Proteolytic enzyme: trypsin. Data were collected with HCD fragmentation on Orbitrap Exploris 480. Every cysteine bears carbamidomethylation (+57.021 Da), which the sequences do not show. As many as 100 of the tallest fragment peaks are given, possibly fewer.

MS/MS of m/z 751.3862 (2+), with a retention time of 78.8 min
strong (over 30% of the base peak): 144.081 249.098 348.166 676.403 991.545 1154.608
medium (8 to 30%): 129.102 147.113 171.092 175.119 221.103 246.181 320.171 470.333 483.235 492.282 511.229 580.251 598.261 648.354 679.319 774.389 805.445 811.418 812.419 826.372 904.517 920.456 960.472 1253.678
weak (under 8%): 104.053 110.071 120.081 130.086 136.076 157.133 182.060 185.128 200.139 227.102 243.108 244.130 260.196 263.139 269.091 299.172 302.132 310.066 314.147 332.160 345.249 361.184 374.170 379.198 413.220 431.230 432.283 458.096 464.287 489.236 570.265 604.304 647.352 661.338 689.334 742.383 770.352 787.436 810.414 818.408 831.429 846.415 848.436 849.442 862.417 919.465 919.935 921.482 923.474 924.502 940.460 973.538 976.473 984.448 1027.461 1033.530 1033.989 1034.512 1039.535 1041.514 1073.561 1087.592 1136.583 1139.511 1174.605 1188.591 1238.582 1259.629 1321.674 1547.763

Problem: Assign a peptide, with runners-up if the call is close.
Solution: {"(-17.03)-QHVYSVEPFSVVK": 0.99}

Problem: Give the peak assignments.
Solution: 110.07 = immonium H, 120.08 = immonium F, 129.10 = y1-18, 130.09 = y1-17, 136.08 = immonium Y, 147.11 = y1, 221.10 = a2, 227.10 = int EP, 246.18 = y2, 249.10 = b2, 263.14 = int VY, 314.15 = int PFS-18, 320.17 = a3, 332.16 = int PFS, 345.25 = y3, 348.17 = b3, 374.17 = int EPF, 431.23 = int PFSV, 432.28 = y4, 483.24 = a4, 511.23 = b4, 570.27 = b10-18^2, 580.25 = b5-18, 598.26 = b5, 676.40 = y6, 679.32 = b6-18, 742.38 = precursor-18^2, 787.44 = y7-18, 805.45 = y7, 826.37 = b7, 904.52 = y8, 973.54 = y9-18, 991.55 = y9, 1139.51 = b10-18, 1154.61 = y10, 1238.58 = b11-18, 1253.68 = y11

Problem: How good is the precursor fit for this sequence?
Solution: From the calculated m/z, 751.3879, an error of -2.3 ppm follows.